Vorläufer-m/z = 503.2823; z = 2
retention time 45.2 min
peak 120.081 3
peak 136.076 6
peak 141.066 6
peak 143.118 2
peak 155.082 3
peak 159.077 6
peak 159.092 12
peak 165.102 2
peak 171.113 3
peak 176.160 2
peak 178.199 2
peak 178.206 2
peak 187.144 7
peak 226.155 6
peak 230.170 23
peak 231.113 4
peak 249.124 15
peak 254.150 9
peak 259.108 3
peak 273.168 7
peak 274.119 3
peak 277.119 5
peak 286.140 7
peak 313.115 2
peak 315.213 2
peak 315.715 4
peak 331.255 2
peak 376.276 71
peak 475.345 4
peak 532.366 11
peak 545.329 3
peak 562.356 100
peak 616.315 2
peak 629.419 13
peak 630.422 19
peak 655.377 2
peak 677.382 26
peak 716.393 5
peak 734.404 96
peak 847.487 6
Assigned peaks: y1 +K(+229.16) = 376.276, y2 +W = 562.356, y3 +D = 677.382, y4 +G = 734.404, b2 +GI = 171.113, y2-NH3 = 545.329, y4-H2O = 716.393, b3-H2O = 254.150, a2 = 143.118, internal-TG-H2O = 141.066, internal-TG = 159.077, imm W = 159.092, cleaved tag = 230.170
Rank 1: GITGDWK(+229.16) - 0.98
Formula: C43[13C]4H73N10[15N]O13; Theoretical neutral mass: 1004.5494 Da; Precursor error: +0.7 ppm; Explained intensity: 72%; Bond coverage: 5 of 6; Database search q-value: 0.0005; Protein's organism: Mus musculus; Order taken from the database: G1-I2

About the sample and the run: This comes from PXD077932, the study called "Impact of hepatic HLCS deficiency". The sample originates from Mus musculus. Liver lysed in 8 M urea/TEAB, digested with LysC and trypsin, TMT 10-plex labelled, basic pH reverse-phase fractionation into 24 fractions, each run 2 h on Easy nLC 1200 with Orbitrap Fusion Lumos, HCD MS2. Conditions of this sample: run type: fraction series; material: liver; genotype: Hlcs floxed; time: 24 h fasted; tmt mix: eGFP-injected control and iCre-injected Hlcs liver knockout; fraction: 16. Protease used: trypsin. Mass spectrometer Orbitrap Fusion Lumos, fragmentation HCD.